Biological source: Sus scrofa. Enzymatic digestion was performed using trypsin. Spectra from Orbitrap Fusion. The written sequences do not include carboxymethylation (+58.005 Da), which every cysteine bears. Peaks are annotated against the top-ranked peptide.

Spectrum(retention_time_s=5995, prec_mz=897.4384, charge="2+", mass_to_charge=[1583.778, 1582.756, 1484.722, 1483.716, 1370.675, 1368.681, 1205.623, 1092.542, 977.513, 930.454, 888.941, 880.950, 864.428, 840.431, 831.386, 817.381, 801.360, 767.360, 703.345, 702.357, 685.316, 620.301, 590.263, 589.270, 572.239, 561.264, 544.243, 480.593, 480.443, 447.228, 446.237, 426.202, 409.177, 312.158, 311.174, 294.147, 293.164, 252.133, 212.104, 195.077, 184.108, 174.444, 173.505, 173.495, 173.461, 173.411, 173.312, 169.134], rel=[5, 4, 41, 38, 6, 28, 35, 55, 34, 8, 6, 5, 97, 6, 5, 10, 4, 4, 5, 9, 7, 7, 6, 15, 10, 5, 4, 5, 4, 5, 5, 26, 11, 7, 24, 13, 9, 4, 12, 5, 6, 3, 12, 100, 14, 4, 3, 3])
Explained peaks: 446.237: y(4) | 620.301: y(6) | 767.360: y(7) | 864.428: y(8) | 977.513: y(9) | 1092.542: y(10) | 1205.623: y(11) | 1368.681: y(12) | 1483.716: y(13) | 1582.756: y(14) | 840.431: y(15)^2+ | 212.104: b(2) | 311.174: b(3) | 426.202: b(4) | 589.270: b(5) | 702.357: b(6) | 817.381: b(7) | 930.454: b(8) | 195.077: b(2)-17 | 293.164: b(3)-18 | 294.147: b(3)-17 | 409.177: b(4)-17 | 572.239: b(5)-17 | 685.316: b(6)-17 | 184.108: a(2) | 888.941: p-17^2+ | 312.158: PVD internal | 1484.722: y(13) isotope
Candidates:
#1 NPVDYIDLPFSSSPSR [0.99]
Modifications: none
Monoisotopic mass: 1792.8632 Da
Mass error: -0.5 ppm
Explained intensity: 73%
Backbone bonds with an ion: 11 of 15
Neutral mass: 1792.862 Da